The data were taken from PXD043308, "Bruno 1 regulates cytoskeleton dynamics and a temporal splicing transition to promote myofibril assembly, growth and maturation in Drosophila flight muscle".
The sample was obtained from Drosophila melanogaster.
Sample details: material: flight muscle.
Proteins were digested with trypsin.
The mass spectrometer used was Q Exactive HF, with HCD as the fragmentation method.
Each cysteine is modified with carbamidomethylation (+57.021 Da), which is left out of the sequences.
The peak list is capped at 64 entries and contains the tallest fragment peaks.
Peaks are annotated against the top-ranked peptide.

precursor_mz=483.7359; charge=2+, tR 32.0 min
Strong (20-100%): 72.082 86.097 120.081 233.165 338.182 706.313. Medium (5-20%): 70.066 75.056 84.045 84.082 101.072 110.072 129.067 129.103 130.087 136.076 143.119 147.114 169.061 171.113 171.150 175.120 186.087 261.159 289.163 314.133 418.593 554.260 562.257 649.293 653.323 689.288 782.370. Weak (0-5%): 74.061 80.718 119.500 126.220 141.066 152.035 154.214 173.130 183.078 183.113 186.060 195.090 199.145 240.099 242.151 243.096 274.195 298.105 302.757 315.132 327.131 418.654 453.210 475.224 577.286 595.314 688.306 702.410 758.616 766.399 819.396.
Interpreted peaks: [(175.120, "y1"), (289.163, "y2"), (475.224, "y4"), (562.257, "y5"), (649.293, "y6"), (706.313, "y7"), (819.396, "y8"), (261.159, "b2"), (688.306, "y7-H2O"), (689.288, "y7-NH3"), (233.165, "a2"), (143.119, "int(LG-CO)"), (171.113, "int(LG)"), (84.045, "Imm-E-H2O"), (86.097, "Imm-L/I"), (120.081, "Imm-F")]
First choice: FLGSSGENR (99%)
Mods: none; Formula: C40H63N13O15; Error: +0.6 ppm; Explained intensity: 54%; Bond coverage: 7 of 8; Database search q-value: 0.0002; Protein: AT07585p (cg12493, Q9VZ88); Residues: 244-252
Another precursor seems to contribute: GQEVTDYR, charge 2, m/z 484.23; its peaks: b2 186.087, b3 315.132, y2 338.182, y3 453.210, y4 554.260, y5 653.323, y6 782.370